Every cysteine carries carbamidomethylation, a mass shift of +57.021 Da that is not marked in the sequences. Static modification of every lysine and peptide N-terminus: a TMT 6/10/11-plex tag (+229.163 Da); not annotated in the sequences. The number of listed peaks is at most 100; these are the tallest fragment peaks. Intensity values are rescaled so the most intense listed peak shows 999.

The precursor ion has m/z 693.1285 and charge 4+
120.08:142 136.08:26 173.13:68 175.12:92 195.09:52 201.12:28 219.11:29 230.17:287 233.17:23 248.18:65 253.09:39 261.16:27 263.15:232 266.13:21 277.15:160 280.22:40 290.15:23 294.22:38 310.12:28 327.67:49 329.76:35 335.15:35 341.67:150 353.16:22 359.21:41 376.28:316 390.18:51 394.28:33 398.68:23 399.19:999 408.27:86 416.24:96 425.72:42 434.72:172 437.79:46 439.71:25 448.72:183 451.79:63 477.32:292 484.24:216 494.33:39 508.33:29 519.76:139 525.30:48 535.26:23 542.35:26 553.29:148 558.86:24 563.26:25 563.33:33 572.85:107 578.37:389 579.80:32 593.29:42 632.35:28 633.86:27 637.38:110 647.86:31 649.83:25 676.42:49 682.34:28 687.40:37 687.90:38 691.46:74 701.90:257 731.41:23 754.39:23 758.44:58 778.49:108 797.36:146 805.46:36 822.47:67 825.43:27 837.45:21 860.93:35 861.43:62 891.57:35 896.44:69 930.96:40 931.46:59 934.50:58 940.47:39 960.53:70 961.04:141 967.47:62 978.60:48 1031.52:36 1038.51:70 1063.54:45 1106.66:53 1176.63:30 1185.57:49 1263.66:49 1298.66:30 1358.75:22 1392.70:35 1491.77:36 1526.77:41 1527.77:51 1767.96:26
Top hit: EGHEDVAAFLLDHGASLSITTK
Certainty: near certain, 99%
Alternatives: nothing close
Elemental formula: C117[13C]8H199N29[15N]2O39
Precursor error: +3.5 ppm
Intensity explained: 65%
Bond coverage: 21 of 21
Taxon: Mus musculus
Peak assignments:
120.08: immonium F
173.13: internal-SL-CO
195.09: internal-GH
201.12: internal-SL
219.11: internal-AF
230.17: whole tag
233.17: internal-FL-CO
253.09: internal-DH
261.16: internal-FL
266.13: internal-HGA
277.15: b3(2+)
290.15: internal-AAF
310.12: internal-DHG
341.67: b4(2+)
353.16: internal-HGAS
359.21: b1
376.28: y1
390.18: b5-H2O(2+)
399.19: b5(2+)
416.24: b2
439.71: b6-H2O(2+)
448.72: b6(2+)
477.32: y2
484.24: b7(2+)
519.76: b8(2+)
525.30: a3
553.29: b3
578.37: y3
593.29: b9(2+)
649.83: b10(2+)
682.34: b4
691.46: y4
778.49: y5
797.36: b5
860.93: b14(2+)
861.43: b14(2+) iso1
891.57: y6
896.44: b6
930.96: b16-H2O(2+)
931.46: b16-H2O(2+) iso1
967.47: b7
978.60: y7
1038.51: b8
1106.66: y9
1185.57: b9
1298.66: b10
1358.75: y11
1526.77: b12
1527.77: b12 iso1
Likely also present: KVESLEEEIQFLR [z=3] - y1 175.12, y4 563.33, y5 676.42, y6 805.46, y7 934.50, y8 1063.54, y9 1176.63, y10 1263.66, y11 1392.70, y12 1491.77

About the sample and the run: Organism(s): Mus musculus. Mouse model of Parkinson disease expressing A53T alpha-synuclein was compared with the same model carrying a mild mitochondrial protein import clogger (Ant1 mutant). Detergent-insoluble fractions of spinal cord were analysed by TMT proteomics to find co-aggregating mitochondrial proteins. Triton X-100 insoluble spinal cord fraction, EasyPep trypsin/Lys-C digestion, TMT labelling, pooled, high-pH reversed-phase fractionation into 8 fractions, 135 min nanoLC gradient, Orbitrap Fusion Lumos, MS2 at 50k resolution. Sample conditions: material: spinal cord, Triton X-100 insoluble fraction; extract: 0.5% Triton X-100 insoluble fraction. Enzymatic digestion was performed using trypsin. Measurements were performed with Orbitrap Fusion Lumos as the instrument.